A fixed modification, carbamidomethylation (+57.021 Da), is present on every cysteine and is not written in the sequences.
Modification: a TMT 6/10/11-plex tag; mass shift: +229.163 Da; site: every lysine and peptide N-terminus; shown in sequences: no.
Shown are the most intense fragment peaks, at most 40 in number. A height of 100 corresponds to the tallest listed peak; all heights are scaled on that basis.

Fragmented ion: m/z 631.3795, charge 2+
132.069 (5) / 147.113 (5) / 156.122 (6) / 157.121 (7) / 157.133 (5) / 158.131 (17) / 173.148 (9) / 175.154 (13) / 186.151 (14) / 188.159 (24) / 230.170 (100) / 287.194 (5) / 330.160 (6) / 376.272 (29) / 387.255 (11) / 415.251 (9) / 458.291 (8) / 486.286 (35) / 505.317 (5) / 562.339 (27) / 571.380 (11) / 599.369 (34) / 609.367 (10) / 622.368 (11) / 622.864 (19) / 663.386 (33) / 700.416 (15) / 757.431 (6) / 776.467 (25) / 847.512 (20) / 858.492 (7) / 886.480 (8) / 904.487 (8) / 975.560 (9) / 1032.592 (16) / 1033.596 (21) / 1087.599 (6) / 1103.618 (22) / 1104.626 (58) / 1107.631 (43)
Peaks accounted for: y1 +K at 376.272; y2 +E at 505.317; y3 +G at 562.339; y4 +T at 663.386; y5 +L at 776.467; y6 +A at 847.512; y7 +Q at 975.560; b1 +G at 287.194; b2 +Q at 415.251; b3 +A at 486.286; b4 +L at 599.369; b5 +T at 700.416; b6 +G at 757.431; b7 +E at 886.480; a2 at 387.255; a3 at 458.291; parent-H2O(2+) at 622.368; parent-NH3(2+) at 622.864; cleaved tag at 230.170
Possible peptides:
#1 GQALTGEK, probability 99%
Formula: C49[13C]8H98N12[15N]2O17
Theoretical neutral mass: 1260.7443 Da
Intensity explained: 57%
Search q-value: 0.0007

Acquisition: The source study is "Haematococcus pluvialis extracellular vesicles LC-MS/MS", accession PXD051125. Recorded for this sample: organism: Haematococcus pluvialis; material: extracellular vesicles from culture medium; treatment: high light (350 µmol/m2/s) and sodium acetate (45 mM) stress; extract: exosome protein extraction kit, tryptic peptides; method: TMT labelling, HPLC fractionation, LC-MS/MS. Protease: trypsin.